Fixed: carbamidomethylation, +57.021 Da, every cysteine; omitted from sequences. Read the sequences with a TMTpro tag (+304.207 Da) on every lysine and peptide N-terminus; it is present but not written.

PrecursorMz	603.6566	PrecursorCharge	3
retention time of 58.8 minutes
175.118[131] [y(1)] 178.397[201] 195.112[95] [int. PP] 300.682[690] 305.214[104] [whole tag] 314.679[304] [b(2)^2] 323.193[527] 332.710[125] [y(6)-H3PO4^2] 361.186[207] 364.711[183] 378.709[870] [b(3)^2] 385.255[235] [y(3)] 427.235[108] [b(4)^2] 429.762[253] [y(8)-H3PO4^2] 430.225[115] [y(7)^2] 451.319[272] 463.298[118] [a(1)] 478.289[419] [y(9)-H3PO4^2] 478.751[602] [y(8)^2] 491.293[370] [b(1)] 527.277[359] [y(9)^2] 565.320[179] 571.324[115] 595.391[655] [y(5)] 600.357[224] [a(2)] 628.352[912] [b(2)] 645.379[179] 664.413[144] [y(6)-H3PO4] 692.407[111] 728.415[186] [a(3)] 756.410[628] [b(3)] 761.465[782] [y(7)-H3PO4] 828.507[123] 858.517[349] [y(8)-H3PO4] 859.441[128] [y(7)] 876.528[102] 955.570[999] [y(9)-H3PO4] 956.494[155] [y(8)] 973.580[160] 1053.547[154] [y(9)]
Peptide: WHQPPPS[+79.9663]PLPLR
Estimated probability: 0.99
Elemental formula: C76[13C]7H127N20[15N]2O21P; Monoisotopic mass: 1807.9459 Da; Share of listed intensity explained: 76%; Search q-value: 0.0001; Measured neutral mass: 1807.948 Da; Order not shown by the fragments: P6-S7, P8-L9, P10-L11

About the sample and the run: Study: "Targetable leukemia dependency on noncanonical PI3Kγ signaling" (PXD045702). In terms of species, the sample is from Homo sapiens. Conditions of this sample: extract: phosphopeptide enrichment (Fe-NTA). Cleavage enzyme: trypsin. The spectra come from Orbitrap Fusion Lumos, and fragmentation was by HCD.